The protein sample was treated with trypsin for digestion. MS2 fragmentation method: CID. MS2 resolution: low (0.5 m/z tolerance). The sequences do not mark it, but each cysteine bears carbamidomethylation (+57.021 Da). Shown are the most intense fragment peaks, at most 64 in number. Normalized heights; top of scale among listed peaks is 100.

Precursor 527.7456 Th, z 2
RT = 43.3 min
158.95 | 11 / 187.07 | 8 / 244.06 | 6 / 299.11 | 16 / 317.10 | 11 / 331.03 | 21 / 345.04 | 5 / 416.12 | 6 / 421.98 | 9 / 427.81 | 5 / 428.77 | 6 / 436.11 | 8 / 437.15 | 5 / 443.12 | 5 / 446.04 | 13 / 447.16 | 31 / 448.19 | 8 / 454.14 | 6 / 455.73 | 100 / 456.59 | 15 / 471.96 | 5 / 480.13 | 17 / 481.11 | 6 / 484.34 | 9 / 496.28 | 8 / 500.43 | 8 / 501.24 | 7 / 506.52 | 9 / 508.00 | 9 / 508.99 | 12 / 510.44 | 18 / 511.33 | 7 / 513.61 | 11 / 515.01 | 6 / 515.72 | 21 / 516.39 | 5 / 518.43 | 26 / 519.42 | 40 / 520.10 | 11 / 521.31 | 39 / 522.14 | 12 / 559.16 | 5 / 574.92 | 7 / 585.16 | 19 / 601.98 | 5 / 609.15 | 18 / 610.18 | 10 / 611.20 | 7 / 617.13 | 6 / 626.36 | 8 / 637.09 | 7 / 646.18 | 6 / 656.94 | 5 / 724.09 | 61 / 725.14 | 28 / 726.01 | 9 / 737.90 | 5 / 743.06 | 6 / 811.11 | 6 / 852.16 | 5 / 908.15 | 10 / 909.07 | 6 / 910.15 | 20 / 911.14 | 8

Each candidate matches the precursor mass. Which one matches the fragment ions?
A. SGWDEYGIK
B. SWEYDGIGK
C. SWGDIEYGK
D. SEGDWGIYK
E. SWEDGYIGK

It's A: SGWDEYGIK.

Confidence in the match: almost certain, 99%
Assignments:
158.95,immonium W
299.11,y(3)-H2O
317.10,y(3)
331.03,b(3)
446.04,b(4)
455.73,y(7)++
480.13,y(4)
481.11,y(4) M+1
484.34,y(8)++
519.42,precursor-NH3++
574.92,b(5)
609.15,y(5)
724.09,y(6)
725.14,y(6) M+1
908.15,b(8)
909.07,b(8) M+1
910.15,y(7)
911.14,y(7) M+1